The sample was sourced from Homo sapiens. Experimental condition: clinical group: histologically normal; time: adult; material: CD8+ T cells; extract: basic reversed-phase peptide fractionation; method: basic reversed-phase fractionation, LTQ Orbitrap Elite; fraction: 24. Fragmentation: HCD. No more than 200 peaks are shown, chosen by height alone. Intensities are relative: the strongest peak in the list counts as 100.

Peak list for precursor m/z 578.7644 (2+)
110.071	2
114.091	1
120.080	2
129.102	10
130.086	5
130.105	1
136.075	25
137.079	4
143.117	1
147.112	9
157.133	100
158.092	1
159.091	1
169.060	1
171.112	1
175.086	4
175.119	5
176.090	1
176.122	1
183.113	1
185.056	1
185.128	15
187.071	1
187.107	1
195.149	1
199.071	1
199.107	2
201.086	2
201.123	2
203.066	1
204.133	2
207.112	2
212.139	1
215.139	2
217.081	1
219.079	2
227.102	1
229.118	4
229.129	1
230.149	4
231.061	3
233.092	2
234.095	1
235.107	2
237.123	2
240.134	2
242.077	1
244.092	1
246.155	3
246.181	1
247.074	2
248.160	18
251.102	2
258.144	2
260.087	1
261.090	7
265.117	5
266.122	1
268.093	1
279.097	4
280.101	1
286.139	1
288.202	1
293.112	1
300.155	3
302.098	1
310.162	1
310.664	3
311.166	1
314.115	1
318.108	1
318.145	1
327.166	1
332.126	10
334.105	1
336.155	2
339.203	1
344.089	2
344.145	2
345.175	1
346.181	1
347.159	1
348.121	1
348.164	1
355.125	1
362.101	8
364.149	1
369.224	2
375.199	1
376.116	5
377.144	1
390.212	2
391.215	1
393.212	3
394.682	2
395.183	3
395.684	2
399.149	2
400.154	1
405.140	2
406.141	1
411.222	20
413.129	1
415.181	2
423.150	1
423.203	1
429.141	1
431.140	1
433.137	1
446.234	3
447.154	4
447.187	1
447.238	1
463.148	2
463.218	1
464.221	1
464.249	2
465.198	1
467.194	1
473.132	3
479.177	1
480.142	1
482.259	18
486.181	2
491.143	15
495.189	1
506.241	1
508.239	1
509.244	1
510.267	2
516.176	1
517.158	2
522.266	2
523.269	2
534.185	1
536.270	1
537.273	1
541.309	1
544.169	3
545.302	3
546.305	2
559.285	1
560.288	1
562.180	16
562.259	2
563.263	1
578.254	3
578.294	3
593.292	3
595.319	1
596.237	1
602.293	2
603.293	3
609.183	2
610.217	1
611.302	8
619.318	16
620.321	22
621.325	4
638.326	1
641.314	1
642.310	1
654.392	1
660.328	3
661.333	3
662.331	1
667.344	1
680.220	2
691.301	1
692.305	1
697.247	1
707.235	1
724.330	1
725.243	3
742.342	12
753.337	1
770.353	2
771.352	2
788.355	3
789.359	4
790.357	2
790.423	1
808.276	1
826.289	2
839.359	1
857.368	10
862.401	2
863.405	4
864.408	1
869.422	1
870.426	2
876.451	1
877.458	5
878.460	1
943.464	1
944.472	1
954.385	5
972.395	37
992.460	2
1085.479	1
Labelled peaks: 147.112: y1+; 248.160: y2+; 411.222: y3+; 482.259: y4+; 611.302: y5+; 742.342: y6+; 857.368: y7+; 972.395: y8+; 1085.479: y9+; 185.128: b2+; 300.155: b3+; 415.181: b4+; 129.102: y1-H2O+; 130.086: y1-NH3+; 230.149: y2-H2O+; 393.212: y3-H2O+; 464.249: y4-H2O+; 593.292: y5-H2O+; 724.330: y6-H2O+; 839.359: y7-H2O+; 954.385: y8-H2O+; 157.133: a2+; 201.086: internal-EA; 201.123: internal-ID-CO; 203.066: internal-DD-CO; 207.112: internal-AY-CO; 219.079: internal-DM-CO; 229.118: internal-ID; 231.061: internal-DD; 235.107: internal-AY; 237.123: internal-YT-CO; 247.074: internal-DM; 261.090: internal-ME; 265.117: internal-YT; 314.115: internal-MEA-H2O; 318.145: internal-AYT-H2O; 332.126: internal-MEA; 336.155: internal-AYT; 344.145: internal-IDD; 362.101: internal-DDM; 364.149: internal-EAY; 376.116: internal-DME; 447.154: internal-DMEA; 465.198: internal-EAYT; 491.143: internal-DDME; 495.189: internal-MEAY; 136.075: Imm-Y; 130.105: y1-H2O+ isotope; 137.079: Imm-Y isotope; 266.122: internal-YT isotope
Best hit: AIDDMEAYTK
How sure: 0.99
Mods: none
Calculated monoisotopic mass: 1155.5118 Da
Matched intensity: 58%
Protein: Deoxynucleoside triphosphate triphosphohydrolase SAMHD1 (SAMHD1, Q9Y3Z3)
Organism: Homo sapiens
Order taken from the database: none